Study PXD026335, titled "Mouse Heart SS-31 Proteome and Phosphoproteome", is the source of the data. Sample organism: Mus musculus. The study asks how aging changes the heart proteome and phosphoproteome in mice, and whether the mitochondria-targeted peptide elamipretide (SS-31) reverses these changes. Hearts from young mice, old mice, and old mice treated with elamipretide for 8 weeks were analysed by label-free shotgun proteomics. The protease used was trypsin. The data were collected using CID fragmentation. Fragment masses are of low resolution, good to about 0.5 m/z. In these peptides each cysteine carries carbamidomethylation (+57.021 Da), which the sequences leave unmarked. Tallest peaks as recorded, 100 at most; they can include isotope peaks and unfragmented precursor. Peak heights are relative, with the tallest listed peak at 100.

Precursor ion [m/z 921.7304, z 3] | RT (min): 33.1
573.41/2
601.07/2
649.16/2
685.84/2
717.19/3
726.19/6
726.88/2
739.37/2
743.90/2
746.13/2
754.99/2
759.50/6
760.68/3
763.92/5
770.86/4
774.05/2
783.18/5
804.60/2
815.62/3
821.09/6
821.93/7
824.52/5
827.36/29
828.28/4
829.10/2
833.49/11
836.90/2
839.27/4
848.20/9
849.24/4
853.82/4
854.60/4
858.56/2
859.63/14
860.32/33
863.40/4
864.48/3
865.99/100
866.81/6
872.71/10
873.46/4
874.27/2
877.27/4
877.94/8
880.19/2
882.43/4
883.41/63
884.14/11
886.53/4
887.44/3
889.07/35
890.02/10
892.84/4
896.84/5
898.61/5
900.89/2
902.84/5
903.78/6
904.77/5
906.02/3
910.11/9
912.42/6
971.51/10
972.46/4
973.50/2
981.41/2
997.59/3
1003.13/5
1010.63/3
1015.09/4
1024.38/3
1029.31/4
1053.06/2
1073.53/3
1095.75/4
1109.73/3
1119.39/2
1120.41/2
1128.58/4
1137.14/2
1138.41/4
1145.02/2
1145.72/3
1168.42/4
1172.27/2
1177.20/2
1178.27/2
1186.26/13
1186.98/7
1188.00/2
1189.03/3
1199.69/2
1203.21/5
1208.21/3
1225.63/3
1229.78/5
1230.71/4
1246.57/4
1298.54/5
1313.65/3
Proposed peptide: APHSPESPGHSDNPQSS(ph)PDSLEASPR
Reliability: low
Competing matches: APHSPES(ph)PGHSDNPQSSPDSLEASPR [very low]; APHSPESPGHS(ph)DNPQSSPDSLEASPR [very low]; APHSPESPGHSDNPQS(ph)SPDSLEASPR [very low]
Same sequence; the site is what is uncertain.
Source protein: PGC-1 and ERR-induced regulator in muscle protein 1 (Perm1, Q149B8) | Protein's organism: Mus musculus | Neutral mass: 2762.169 Da
Matched peaks (best match):
  759.50 y7
  760.68 y7+i
  848.20 b17-H3PO4(2+)
  860.32 b9
  865.99 y24(3+)
  883.41 y16(2+)
  889.07 precursor-H3PO4(3+)
  971.51 y9
  972.46 y9+i
  1138.41 y10
  1186.26 y22(2+)
  1225.63 y11
  1313.65 b13